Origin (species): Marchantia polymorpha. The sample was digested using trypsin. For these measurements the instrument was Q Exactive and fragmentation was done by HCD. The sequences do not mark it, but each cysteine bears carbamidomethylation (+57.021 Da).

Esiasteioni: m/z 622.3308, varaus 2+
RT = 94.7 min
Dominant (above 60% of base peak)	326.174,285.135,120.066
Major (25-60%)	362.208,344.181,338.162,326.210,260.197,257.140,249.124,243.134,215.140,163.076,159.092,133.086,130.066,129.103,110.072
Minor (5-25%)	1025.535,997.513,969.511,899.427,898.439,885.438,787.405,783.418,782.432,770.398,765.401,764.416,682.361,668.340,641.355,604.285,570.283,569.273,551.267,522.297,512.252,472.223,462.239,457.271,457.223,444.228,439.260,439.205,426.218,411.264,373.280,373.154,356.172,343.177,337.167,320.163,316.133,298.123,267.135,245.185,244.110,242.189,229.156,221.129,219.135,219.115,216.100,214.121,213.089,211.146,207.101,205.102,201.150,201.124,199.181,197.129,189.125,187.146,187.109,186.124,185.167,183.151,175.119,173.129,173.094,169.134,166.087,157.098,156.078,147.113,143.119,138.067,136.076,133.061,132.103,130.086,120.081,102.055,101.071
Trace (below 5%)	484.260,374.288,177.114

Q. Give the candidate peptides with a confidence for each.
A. IETLPVEWGVT
Confidence in the match: confident, 99%

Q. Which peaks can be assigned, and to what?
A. 102.055 y1-H2O, 120.066 y1, 159.092 W immonium, 201.124 y2-H2O, 215.140 a2, 219.135 y2, 243.134 b2, 326.174 b3-H2O, 343.177 int. WGV, 344.181 b3, 373.154 int. EWG, 411.264 int. TLPV, 439.260 b4-H2O, 444.228 y4-H2O, 457.271 b4, 462.239 y4, 472.223 int. VEWG, 512.252 int. PVEW, 569.273 int. PVEWG, 668.340 int. PVEWGV, 764.416 b7-H2O, 782.432 b7, 787.405 y7, 1025.535 b9

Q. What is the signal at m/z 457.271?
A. The ion b4 accounts for m/z 457.271: the first 4 residues (IETL), charge 1+.

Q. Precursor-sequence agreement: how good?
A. By calculation the m/z is 622.3321, which means an error of -2.1 ppm.

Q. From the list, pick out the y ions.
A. y1, y2, y4 and y7.

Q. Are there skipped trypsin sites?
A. No.